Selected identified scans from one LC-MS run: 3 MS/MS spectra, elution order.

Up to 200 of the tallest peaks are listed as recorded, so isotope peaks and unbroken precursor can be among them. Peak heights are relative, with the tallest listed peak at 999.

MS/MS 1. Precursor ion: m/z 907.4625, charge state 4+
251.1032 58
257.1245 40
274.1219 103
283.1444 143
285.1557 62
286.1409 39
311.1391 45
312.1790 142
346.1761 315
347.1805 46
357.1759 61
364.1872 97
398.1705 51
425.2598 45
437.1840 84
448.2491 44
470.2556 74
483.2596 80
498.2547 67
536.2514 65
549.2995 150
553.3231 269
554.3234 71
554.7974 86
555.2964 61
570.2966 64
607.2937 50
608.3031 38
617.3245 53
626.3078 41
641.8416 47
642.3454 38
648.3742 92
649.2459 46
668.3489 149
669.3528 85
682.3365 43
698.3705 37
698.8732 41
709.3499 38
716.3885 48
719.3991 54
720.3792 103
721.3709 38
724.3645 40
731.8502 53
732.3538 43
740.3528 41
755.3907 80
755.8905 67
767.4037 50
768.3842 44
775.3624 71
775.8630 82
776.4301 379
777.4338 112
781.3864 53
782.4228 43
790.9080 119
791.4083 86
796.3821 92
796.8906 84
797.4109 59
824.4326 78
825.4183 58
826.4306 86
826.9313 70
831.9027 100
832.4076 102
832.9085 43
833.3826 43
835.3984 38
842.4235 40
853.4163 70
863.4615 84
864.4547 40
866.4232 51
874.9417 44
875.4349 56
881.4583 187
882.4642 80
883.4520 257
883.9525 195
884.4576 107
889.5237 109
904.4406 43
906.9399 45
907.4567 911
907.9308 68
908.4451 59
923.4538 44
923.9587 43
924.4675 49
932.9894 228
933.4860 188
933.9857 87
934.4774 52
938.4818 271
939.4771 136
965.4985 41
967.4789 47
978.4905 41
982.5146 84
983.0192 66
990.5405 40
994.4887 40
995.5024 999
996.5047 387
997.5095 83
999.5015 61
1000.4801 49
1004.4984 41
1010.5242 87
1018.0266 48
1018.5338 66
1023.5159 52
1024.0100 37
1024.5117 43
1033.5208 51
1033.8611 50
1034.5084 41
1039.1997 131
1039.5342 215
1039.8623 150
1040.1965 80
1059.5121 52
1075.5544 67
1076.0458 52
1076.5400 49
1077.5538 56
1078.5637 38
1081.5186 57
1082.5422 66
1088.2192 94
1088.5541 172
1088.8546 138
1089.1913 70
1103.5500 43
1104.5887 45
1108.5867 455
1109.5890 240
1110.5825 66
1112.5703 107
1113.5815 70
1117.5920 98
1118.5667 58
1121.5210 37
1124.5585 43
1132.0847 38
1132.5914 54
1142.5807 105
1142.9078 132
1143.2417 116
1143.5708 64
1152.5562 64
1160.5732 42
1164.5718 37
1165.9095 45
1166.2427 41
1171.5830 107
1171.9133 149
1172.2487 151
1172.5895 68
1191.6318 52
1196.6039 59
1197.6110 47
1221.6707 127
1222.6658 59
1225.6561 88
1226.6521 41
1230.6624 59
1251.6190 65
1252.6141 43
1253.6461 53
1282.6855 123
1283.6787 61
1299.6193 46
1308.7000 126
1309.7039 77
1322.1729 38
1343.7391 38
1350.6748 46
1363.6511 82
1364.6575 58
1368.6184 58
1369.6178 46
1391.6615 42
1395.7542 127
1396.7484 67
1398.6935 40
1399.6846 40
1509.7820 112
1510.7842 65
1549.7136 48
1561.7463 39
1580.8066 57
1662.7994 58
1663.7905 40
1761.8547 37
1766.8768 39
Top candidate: ISYFSGDITHLEIDAVVNAANSSLLGGGGVDGAIHR via the M+1 peak, near certain, 99%
Formula: C158H249N45O53
Calculated mass: 3624.8172 Da
Explained intensity: 60%
Cleavages seen: 27 of 35
Measured neutral mass: 3625.821 Da (M+1 peak)
Residues the ladder does not order: S5-H10, G29-V30, G32-A33, H35-R36
What each peak is:
251.1032 → internal-SY
257.1245 → internal-NAA
283.1444 → internal-YF-CO
285.1557 → internal-VNA
286.1409 → internal-GDI
311.1391 → internal-YF
312.1790 → y2
346.1761 → b3-H2O
347.1805 → b3-H2O iso1
357.1759 → internal-DGAI
364.1872 → b3
398.1705 → internal-SYF
425.2598 → y3
498.2547 → y11²⁺
553.3231 → y5
554.3234 → y5 iso1
554.7974 → y12²⁺
555.2964 → y12²⁺ iso1
668.3489 → y6
669.3528 → y6 iso1
682.3365 → b12²⁺
698.3705 → y15²⁺
698.8732 → y15²⁺ iso1
755.3907 → y16²⁺
755.8905 → y16²⁺ iso1
790.9080 → y17²⁺
791.4083 → y17²⁺ iso1
796.3821 → b14²⁺
796.8906 → b14²⁺ iso1
824.4326 → y8
826.4306 → y18²⁺
826.9313 → y18²⁺ iso1
831.9027 → b15²⁺
832.4076 → b15²⁺ iso1
832.9085 → b15²⁺ iso2
863.4615 → y9-H2O
874.9417 → y19-NH3²⁺
881.4583 → y9
882.4642 → y9 iso1
883.4520 → y19²⁺
883.9525 → y19²⁺ iso1
884.4576 → y19²⁺ iso2
932.9894 → y20²⁺
933.4860 → y20²⁺ iso1
933.9857 → y20²⁺ iso2
938.4818 → y10
939.4771 → y10 iso1
978.4905 → y11-NH3
982.5146 → y21²⁺
983.0192 → y21²⁺ iso1
995.5024 → y11
996.5047 → y11 iso1
997.5095 → y11 iso2
1018.0266 → y22²⁺
1018.5338 → y22²⁺ iso1
1023.5159 → b19²⁺
1024.0100 → b19²⁺ iso1
1024.5117 → b19²⁺ iso2
1039.1997 → y32³⁺
1039.5342 → y32³⁺ iso1
1039.8623 → y32³⁺ iso2
1040.1965 → y32³⁺ iso3
1075.5544 → y23²⁺
1088.2192 → y33³⁺
1088.5541 → y33³⁺ iso1
1108.5867 → y12
1109.5890 → y12 iso1
1110.5825 → y12 iso2
1121.5210 → b10
1132.0847 → y24²⁺
1132.5914 → y24²⁺ iso1
1142.5807 → y34³⁺
1142.9078 → y34³⁺ iso1
1143.2417 → y34³⁺ iso2
1143.5708 → y34³⁺ iso3
1171.5830 → y35³⁺
1171.9133 → y35³⁺ iso1
1172.2487 → y35³⁺ iso2
1172.5895 → y35³⁺ iso3
1196.6039 → y25²⁺
1221.6707 → y13
1222.6658 → y13 iso1
1308.7000 → y14
1309.7039 → y14 iso1
1363.6511 → b12
1364.6575 → b12 iso1
1395.7542 → y15
1396.7484 → y15 iso1
1509.7820 → y16
1510.7842 → y16 iso1
1580.8066 → y17
1662.7994 → b15
1663.7905 → b15 iso1
1761.8547 → b16

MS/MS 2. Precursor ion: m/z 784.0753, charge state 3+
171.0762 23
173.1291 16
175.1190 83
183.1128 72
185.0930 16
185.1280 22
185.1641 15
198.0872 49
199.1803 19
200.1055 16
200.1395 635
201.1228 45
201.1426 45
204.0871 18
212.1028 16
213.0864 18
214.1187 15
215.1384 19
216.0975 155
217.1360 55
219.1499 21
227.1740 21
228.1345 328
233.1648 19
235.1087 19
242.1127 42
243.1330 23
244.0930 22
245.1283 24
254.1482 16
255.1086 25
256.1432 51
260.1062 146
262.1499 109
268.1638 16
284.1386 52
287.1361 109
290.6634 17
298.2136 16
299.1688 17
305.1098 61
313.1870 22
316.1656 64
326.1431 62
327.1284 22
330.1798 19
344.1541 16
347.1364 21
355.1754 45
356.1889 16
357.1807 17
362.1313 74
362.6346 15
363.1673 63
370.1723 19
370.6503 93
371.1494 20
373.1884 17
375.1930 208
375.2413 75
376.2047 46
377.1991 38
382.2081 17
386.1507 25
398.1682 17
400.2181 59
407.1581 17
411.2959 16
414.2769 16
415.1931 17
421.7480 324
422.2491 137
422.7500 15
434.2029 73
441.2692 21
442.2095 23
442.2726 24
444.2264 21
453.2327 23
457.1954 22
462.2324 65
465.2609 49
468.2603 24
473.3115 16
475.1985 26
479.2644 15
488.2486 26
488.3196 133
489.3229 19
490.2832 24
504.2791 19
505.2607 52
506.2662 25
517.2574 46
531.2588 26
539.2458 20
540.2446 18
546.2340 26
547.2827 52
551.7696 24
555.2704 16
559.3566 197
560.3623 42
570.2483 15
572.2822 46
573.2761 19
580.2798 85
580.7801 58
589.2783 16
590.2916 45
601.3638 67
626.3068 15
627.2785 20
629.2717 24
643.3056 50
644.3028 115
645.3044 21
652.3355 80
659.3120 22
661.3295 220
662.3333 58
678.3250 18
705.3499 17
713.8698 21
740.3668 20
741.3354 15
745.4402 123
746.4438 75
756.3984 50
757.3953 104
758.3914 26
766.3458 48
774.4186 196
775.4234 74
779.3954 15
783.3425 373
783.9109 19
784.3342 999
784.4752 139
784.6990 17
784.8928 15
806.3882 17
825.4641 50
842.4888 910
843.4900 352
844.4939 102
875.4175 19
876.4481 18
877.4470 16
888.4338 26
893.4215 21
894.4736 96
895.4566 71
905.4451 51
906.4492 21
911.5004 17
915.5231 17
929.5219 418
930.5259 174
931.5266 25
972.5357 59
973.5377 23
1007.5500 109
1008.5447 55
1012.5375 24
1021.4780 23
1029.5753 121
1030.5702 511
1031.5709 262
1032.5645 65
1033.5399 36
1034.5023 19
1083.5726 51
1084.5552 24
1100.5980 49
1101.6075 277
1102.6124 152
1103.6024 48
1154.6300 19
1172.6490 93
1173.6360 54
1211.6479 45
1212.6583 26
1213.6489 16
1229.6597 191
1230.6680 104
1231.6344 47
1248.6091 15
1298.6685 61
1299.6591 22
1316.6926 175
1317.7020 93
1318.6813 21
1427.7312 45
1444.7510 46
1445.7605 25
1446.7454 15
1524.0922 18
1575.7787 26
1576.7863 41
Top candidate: NLFSQAIMQSGAATSPWAIISR via the M+1 peak, near certain, 99%
Formula: C104H165N29O31S
Calculated mass: 2348.1947 Da
Explained intensity: 64%
Cleavages seen: 19 of 21
Measured neutral mass: 2349.204 Da (M+1 peak)
Residues the ladder does not order: N1-L2, F3-S4
What each peak is:
173.1291 → internal-IS-CO
175.1190 → y1
183.1128 → internal-IS-H2O
185.0930 → internal-SP
185.1280 → internal-AI
198.0872 → internal-SQ-H2O
199.1803 → internal-II-CO
200.1395 → a2
201.1228 → internal-IS
201.1426 → a2 iso1
216.0975 → internal-SQ
227.1740 → internal-II
228.1345 → b2
235.1087 → internal-FS
245.1283 → y2-NH3
256.1432 → internal-PW-CO
260.1062 → internal-MQ
262.1499 → y2
284.1386 → internal-PW
287.1361 → internal-SQA
298.2136 → internal-AII
313.1870 → internal-QAI
344.1541 → internal-QSGA
347.1364 → internal-MQS
355.1754 → internal-PWA
363.1673 → internal-FSQ
373.1884 → internal-IMQ
375.2413 → y3
400.2181 → internal-SQAI
421.7480 → y7²⁺
422.2491 → y7²⁺ iso1
422.7500 → y7²⁺ iso2
434.2029 → internal-FSQA
442.2095 → internal-SPWA
444.2264 → b4-H2O
462.2324 → b4
465.2609 → y8²⁺
468.2603 → internal-PWAI
488.3196 → y4
489.3229 → y4 iso1
559.3566 → y5
560.3623 → y5 iso1
572.2822 → b5-H2O
573.2761 → b5-NH3
590.2916 → b5
644.3028 → b6-NH3
645.3044 → b6-NH3 iso1
661.3295 → b6
662.3333 → b6 iso1
713.8698 → y14-H2O²⁺
745.4402 → y6
746.4438 → y6 iso1
756.3984 → b7-H2O
757.3953 → b7-NH3
774.4186 → b7
775.4234 → b7 iso1
779.3954 → y15-H2O²⁺
825.4641 → y7-NH3
842.4888 → y7
843.4900 → y7 iso1
844.4939 → y7 iso2
888.4338 → b8-NH3
905.4451 → b8
906.4492 → b8 iso1
911.5004 → y8-H2O
929.5219 → y8
930.5259 → y8 iso1
931.5266 → y8 iso2
1030.5702 → y9
1031.5709 → y9 iso1
1101.6075 → y10
1102.6124 → y10 iso1
1154.6300 → y11-H2O
1172.6490 → y11
1211.6479 → y12-H2O
1212.6583 → y12-H2O iso1
1229.6597 → y12
1230.6680 → y12 iso1
1248.6091 → b12
1298.6685 → y13-H2O
1316.6926 → y13
1317.7020 → y13 iso1
1427.7312 → y14-NH3
1444.7510 → y14
1445.7605 → y14 iso1
1575.7787 → y15
1576.7863 → y15 iso1

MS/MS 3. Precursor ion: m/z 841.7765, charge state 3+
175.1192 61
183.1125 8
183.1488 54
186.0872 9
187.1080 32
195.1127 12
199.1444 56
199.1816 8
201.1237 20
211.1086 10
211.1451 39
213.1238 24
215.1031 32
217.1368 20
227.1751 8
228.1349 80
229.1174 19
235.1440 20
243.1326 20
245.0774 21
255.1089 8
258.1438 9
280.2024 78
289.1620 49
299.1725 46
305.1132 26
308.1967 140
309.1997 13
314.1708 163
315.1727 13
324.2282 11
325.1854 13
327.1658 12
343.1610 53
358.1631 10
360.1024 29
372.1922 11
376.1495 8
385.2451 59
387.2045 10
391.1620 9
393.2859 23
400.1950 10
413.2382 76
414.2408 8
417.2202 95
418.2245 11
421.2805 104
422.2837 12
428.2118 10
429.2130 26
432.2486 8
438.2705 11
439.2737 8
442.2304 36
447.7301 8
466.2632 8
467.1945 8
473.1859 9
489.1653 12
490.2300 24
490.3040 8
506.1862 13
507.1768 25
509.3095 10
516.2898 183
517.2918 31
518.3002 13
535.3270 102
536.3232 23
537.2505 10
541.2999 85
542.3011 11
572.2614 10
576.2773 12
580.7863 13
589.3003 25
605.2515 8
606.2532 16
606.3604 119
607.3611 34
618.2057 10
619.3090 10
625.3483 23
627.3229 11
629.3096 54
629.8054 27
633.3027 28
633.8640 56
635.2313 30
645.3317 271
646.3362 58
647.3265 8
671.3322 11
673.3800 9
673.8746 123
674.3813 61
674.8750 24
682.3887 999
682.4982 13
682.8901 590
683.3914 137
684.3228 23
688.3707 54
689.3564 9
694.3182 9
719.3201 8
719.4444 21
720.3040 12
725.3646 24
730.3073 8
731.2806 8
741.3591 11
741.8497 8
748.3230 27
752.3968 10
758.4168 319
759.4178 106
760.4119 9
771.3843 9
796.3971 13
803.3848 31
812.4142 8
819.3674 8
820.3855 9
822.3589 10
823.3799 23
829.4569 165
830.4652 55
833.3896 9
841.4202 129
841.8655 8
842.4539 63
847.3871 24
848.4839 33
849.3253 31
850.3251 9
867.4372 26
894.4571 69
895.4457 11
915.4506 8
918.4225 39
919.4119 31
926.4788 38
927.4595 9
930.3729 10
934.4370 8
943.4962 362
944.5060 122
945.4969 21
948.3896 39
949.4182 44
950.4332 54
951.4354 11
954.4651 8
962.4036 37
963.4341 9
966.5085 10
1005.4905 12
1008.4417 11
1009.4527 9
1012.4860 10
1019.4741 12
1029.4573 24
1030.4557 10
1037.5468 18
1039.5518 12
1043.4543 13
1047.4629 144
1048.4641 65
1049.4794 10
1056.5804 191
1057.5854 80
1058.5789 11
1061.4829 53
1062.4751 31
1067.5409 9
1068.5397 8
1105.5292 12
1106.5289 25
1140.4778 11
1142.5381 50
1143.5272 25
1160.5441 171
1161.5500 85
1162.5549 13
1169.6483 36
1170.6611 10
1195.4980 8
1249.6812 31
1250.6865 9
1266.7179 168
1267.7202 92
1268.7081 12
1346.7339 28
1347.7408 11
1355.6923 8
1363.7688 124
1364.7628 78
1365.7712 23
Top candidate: VVDVQFDDELPPILNALEVQNR, near certain, 99%
Formula: C112H179N29O37
Calculated mass: 2522.3017 Da
Explained intensity: 77%
Cleavages seen: 18 of 21
Measured neutral mass: 2522.308 Da
Termini: one end was not made by the enzyme
Residues the ladder does not order: P12-I13
What each peak is:
175.1192 → y1
183.1488 → internal-LP-CO
186.0872 → internal-NA
187.1080 → internal-VD-CO
195.1127 → internal-PP
199.1444 → b2
199.1816 → internal-IL-CO
201.1237 → internal-EV-CO
211.1086 → internal-EV-H2O
211.1451 → internal-LP
215.1031 → internal-VD
227.1751 → internal-IL
228.1349 → internal-VQ
229.1174 → internal-EV
243.1326 → internal-EL
245.0774 → internal-DE
289.1620 → y2
299.1725 → internal-LNA
308.1967 → internal-LPP
309.1997 → internal-LPP iso1
314.1708 → b3
315.1727 → b3 iso1
324.2282 → internal-PIL
343.1610 → internal-DVQ
358.1631 → internal-DEL
360.1024 → internal-DDE
385.2451 → a4
391.1620 → internal-QFD
400.1950 → y3-NH3
413.2382 → b4
414.2408 → b4 iso1
417.2202 → y3
418.2245 → y3 iso1
421.2805 → internal-LPPI
422.2837 → internal-LPPI iso1
428.2118 → internal-NALE
438.2705 → internal-PILN
442.2304 → internal-VDVQ
473.1859 → internal-DDEL
490.2300 → internal-DVQF
506.1862 → internal-QFDD
509.3095 → internal-PILNA
516.2898 → y4
517.2918 → y4 iso1
518.3002 → y4 iso2
535.3270 → internal-PPILN
541.2999 → b5
542.3011 → b5 iso1
606.3604 → internal-PPILNA
607.3611 → internal-PPILNA iso1
625.3483 → y11-NH3²⁺
627.3229 → y5-H2O
633.8640 → y11²⁺
645.3317 → y5
646.3362 → y5 iso1
673.3800 → y12-H2O²⁺
673.8746 → y12-NH3²⁺
674.3813 → y12-NH3²⁺ iso1
682.3887 → y12²⁺
682.8901 → y12²⁺ iso1
683.3914 → y12²⁺ iso2
688.3707 → b6
758.4168 → y6
759.4178 → y6 iso1
829.4569 → y7
830.4652 → y7 iso1
918.4225 → b8
943.4962 → y8
944.5060 → y8 iso1
1019.4741 → a9
1029.4573 → b9-H2O
1030.4557 → b9-H2O iso1
1039.5518 → y9-NH3
1047.4629 → b9
1048.4641 → b9 iso1
1056.5804 → y9
1057.5854 → y9 iso1
1142.5381 → b10-H2O
1143.5272 → b10-NH3
1160.5441 → b10
1161.5500 → b10 iso1
1162.5549 → b10 iso2
1249.6812 → y11-NH3
1250.6865 → y11-NH3 iso1
1266.7179 → y11
1267.7202 → y11 iso1
1346.7339 → y12-NH3
1347.7408 → y12-NH3 iso1
1363.7688 → y12
1364.7628 → y12 iso1
1365.7712 → y12 iso2

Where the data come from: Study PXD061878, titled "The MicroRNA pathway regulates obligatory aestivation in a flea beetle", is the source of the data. This sample is of Psylliodes chrysocephalus origin. Sample details: material: whole body, adult females (pool of 4). Digestion was done with trypsin. These are HCD spectra acquired on Q Exactive.